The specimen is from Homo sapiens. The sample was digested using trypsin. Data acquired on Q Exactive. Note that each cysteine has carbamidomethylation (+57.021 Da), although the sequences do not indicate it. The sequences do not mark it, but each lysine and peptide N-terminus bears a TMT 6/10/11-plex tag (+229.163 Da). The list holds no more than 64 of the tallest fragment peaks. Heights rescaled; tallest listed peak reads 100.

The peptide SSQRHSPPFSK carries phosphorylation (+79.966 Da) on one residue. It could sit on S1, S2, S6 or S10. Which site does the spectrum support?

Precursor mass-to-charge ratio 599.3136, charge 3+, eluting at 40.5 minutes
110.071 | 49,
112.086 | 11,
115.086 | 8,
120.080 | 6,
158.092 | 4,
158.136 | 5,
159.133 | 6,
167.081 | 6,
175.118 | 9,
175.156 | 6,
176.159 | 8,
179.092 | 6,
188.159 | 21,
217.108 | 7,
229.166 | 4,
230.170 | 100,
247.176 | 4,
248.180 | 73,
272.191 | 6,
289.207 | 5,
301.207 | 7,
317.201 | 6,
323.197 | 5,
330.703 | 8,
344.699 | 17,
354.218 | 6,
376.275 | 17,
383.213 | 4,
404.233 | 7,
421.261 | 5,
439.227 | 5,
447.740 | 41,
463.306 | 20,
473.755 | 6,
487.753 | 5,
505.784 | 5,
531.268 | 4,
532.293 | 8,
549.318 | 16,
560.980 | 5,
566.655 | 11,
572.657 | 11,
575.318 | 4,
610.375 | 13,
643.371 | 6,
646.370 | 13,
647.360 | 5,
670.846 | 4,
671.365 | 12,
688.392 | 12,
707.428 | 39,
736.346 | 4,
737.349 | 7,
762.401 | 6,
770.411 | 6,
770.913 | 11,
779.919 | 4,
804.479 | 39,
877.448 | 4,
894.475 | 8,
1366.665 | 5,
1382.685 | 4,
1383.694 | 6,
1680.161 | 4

Localization to S6 is in line with b4++ at 344.699, b3 at 532.293 and b4 at 688.392; localization to S2 is not. The site that agrees with y2 at 463.306, y4 at 707.428 and y5 at 804.479 is S6 and not S10. S6 accounts for b4++ at 344.699, b3 at 532.293 and b4 at 688.392, which S1 cannot do. The peptide is SSQRHS[+79.9663]PPFSK; the site is S6.

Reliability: near certain
Explained peaks:
376.275: y1
463.306: y2
610.375: y3
707.428: y4
354.218: y4++
804.479: y5
317.201: b1
404.233: b2
532.293: b3
688.392: b4
344.699: b4++
505.784: y7-H3PO4++
671.365: b4-NH3
894.475: b6-H3PO4
447.740: b6-H3PO4++
289.207: a1
566.655: parent-H3PO4+++
110.071: imm(H)
112.086: imm(R-NH3)
120.080: imm(F)
230.170: cleaved tag